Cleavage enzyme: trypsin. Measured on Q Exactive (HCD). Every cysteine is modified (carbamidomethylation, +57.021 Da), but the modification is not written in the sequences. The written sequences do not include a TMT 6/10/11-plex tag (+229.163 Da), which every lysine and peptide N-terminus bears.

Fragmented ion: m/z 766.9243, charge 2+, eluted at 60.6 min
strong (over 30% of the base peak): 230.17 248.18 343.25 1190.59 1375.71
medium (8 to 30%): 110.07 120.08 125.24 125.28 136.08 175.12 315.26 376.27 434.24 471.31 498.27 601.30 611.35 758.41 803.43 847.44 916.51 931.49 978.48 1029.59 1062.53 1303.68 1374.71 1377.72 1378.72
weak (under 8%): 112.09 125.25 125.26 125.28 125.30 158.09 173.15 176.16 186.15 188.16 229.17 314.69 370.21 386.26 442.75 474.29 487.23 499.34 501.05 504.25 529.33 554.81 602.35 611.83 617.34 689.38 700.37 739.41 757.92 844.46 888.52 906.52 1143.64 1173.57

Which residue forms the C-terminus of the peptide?
The residue is arginine (R).

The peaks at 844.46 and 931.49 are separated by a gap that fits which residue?
The two peaks differ by 87.03; this matches serine (S), residue mass 87.03.

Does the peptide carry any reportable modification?
No, there is none to report.

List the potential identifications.
IQMSNLLNQSR, very high, 99%

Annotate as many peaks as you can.
175.12 y1; 504.25 y4; 617.34 y5; 844.46 y7; 931.49 y8; 1062.53 y9; 1190.59 y10; 343.25 b1; 471.31 b2; 602.35 b3; 689.38 b4; 803.43 b5; 916.51 b6; 1029.59 b7; 1143.64 b8; 158.09 y1-NH3; 487.23 y4-NH3; 1173.57 y10-NH3; 315.26 a1; 888.52 a6; 757.92 parent-H2O 2+; 758.41 parent-NH3 2+; 112.09 immonium R-NH3; 230.17 tag ion